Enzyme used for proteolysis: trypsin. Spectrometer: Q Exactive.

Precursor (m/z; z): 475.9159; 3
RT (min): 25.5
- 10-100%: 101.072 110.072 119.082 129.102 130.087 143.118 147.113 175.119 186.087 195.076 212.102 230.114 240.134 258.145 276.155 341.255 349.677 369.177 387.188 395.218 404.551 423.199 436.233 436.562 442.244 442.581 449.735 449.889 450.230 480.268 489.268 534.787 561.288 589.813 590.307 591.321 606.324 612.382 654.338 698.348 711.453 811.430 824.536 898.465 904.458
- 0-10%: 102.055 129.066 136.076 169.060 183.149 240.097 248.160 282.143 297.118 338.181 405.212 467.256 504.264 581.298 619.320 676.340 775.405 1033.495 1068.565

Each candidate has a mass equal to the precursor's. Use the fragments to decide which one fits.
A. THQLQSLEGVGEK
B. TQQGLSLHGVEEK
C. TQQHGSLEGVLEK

Pick B, TQQGLSLHGVEEK. b and y ions with a match: 3 for A, 12 for B and 5 for C.

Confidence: 99%
Interpreted peaks:
147.113  y1+ +K
276.155  y2+ +E
504.264  y4+ +VE
561.288  y5+ +G
698.348  y6+ +H
349.677  y6++
811.430  y7+ +L
898.465  y8+ +S
449.735  y8++
1068.565  y10+ +GL
534.787  y10++
230.114  b2+ +TQ
129.102  y1-H2O+
130.087  y1-NH3+
258.145  y2-H2O+
387.188  y3-H2O+
589.813  y11-H2O++
590.307  y11-NH3++
654.338  y12-NH3++
212.102  b2-H2O+
904.458  b9-H2O+
186.087  QG internal
338.181  SLH internal
423.199  HGVE internal
101.072  imm Q
102.055  imm E
110.072  imm H